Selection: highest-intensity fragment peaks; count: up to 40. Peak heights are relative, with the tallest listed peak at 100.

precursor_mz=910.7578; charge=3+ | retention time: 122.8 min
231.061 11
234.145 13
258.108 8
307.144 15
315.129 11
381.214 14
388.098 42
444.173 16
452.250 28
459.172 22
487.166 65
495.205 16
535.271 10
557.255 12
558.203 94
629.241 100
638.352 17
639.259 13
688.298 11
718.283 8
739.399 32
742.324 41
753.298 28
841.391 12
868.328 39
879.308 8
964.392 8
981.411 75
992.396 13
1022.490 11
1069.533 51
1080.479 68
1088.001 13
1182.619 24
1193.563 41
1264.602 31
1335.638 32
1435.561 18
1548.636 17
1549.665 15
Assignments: {"234.15": "y2", "381.21": "y3", "452.25": "y4", "638.35": "y6", "739.40": "y7", "1069.53": "y10", "535.27": "y10 2+", "1182.62": "y11", "315.13": "b3", "444.17": "b4", "557.26": "b5", "688.30": "b6", "1435.56": "b12", "718.28": "b12 2+", "1548.64": "b13", "964.39": "b8-H2O"}
Possible sequences:
1) ADQELMMYSHDNIIC(cam)GITSVAFSK [99%]
Modified residues: carbamidomethylation on C15; Molecular formula: C117H184N30O39S3; Precursor error: +0.6 ppm; Bonds covered: 12 of 23; Precursor neutral mass: 2729.252 Da; Stretches of unproven order: A1-Q3, M7-N12, C15-I17, S19-V20, S23-K24

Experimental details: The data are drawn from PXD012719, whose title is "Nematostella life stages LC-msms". The sample material stems from Nematostella vectensis. Digestion protease: trypsin. MS instrument: Q Exactive | fragmentation: HCD.